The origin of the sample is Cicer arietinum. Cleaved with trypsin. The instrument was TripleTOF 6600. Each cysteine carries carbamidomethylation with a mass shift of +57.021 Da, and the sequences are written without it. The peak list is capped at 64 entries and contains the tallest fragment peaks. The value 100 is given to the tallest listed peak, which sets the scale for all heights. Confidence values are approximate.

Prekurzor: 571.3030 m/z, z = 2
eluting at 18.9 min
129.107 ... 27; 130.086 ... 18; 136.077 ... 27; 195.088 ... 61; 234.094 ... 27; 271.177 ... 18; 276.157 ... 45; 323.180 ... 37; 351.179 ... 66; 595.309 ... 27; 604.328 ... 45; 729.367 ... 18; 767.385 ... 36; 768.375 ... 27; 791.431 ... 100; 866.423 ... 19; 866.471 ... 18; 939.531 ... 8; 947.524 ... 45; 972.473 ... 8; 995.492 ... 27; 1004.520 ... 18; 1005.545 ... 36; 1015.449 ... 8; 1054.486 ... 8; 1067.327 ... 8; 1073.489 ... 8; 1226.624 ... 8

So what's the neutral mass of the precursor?
Evaluating 2 × (m/z − 1.00728) gives 1140.591 Da.

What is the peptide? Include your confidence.
HGGVPVGYVEK
Conf.: 0.99

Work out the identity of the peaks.
276.157 -> y2, 595.309 -> y5, 791.431 -> y7, 947.524 -> y9, 195.088 -> b2, 351.179 -> b4, 604.328 -> b7, 767.385 -> b8, 995.492 -> b10, 130.086 -> y1-NH3, 323.180 -> a4, 136.077 -> immonium Y

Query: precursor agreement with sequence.
m/z calculated: 571.3037. Resulting error: -1.1 ppm.

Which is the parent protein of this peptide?
Uncharacterized protein LOC101497650 (LOC101497650, A0A1S2YMH4), residues 195 to 205.

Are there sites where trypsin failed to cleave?
It has none.